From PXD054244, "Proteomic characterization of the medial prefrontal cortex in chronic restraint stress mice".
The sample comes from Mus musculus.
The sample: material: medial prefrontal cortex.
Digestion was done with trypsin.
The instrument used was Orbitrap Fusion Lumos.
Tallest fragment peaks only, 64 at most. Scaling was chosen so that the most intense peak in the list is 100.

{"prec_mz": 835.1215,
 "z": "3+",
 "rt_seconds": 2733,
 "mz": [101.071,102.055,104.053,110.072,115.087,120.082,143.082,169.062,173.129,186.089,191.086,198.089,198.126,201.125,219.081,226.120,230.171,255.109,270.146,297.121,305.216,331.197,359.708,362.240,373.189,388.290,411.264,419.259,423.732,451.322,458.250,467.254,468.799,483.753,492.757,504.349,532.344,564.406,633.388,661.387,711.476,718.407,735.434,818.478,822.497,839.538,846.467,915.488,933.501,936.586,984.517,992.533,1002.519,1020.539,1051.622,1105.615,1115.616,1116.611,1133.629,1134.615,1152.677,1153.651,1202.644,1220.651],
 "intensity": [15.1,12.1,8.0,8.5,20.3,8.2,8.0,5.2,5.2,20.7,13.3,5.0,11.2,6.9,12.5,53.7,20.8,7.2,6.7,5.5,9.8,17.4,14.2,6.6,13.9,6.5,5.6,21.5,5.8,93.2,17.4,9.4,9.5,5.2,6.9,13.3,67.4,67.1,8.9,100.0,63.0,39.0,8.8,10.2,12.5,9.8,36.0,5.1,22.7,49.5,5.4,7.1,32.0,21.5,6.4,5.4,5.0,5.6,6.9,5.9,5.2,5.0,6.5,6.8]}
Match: (+304.21)-GGLEGQSSISMTDPQFLK(+304.21) [secure]
Modified residues: a TMTpro tag on the N-terminus and a TMTpro tag on K18
Formula: C97[13C]14H181N23[15N]4O35S
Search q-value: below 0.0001
From protein: Leucine-rich repeat-containing protein 7 (Lrrc7, Q80TE7)
Position in protein: 1150-1167
Observed mass: 2502.343 Da
Order not shown by the fragments: none
Identified fragments: [(101.071, "imm. Q"), (102.055, "imm. E"), (104.053, "imm. M"), (120.082, "imm. F"), (173.129, "internal SI-CO"), (186.089, "internal GQ"), (191.086, "internal SM-CO"), (198.126, "internal PQ-CO"), (201.125, "internal SI"), (219.081, "internal SM"), (226.120, "internal PQ"), (305.216, "cleaved tag"), (362.240, "b1"), (373.189, "internal PQF"), (419.259, "b2"), (451.322, "y1"), (468.799, "y5^2+"), (504.349, "a3"), (532.344, "b3"), (564.406, "y2"), (633.388, "a4"), (661.387, "b4"), (711.476, "y3"), (718.407, "b5"), (818.478, "a6"), (822.497, "y4-NH3"), (839.538, "y4"), (846.467, "b6"), (915.488, "b7-H2O"), (933.501, "b7"), (936.586, "y5"), (992.533, "a8"), (1002.519, "b8-H2O"), (1020.539, "b8"), (1051.622, "y6"), (1105.615, "a9"), (1115.616, "b9-H2O"), (1116.611, "b9-H2O M+1"), (1133.629, "b9"), (1152.677, "y7"), (1202.644, "b10-H2O"), (1220.651, "b10")]